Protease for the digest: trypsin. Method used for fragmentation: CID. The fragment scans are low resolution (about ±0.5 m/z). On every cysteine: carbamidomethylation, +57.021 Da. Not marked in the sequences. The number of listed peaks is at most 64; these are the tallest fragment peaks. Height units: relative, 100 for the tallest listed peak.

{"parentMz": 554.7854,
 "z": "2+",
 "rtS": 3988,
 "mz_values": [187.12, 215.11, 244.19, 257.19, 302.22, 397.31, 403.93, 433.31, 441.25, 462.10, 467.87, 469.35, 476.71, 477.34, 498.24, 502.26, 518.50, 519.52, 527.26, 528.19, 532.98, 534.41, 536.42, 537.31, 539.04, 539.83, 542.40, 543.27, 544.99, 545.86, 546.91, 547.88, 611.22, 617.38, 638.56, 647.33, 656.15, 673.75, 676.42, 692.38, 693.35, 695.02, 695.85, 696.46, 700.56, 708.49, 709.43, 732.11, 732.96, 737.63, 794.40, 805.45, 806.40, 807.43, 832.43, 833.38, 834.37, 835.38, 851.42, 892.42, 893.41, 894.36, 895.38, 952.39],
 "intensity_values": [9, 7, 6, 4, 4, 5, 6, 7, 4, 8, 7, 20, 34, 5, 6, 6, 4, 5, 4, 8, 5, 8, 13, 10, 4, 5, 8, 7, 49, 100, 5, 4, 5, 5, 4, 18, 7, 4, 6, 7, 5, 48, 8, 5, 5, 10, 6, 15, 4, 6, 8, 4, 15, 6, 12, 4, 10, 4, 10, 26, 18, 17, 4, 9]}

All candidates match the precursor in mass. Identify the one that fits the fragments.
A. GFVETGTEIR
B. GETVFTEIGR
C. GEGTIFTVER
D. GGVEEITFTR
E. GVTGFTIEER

Answer E: GVTGFTIEER. The counts of b and y ions that match are 6 for A, 3 for B, 5 for C, 3 for D and 11 for E.

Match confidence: secure, 99%
Interpreted peaks:
ion	m/z
p-18^2	545.86
y8^2	476.71
y5	647.33
y7-17	834.37
y7	851.42
y8	952.39
b5	462.10
y6	794.40
y4-18	528.19
y3	433.31
b7	676.42
b8	805.45
y7-17 M+1	835.38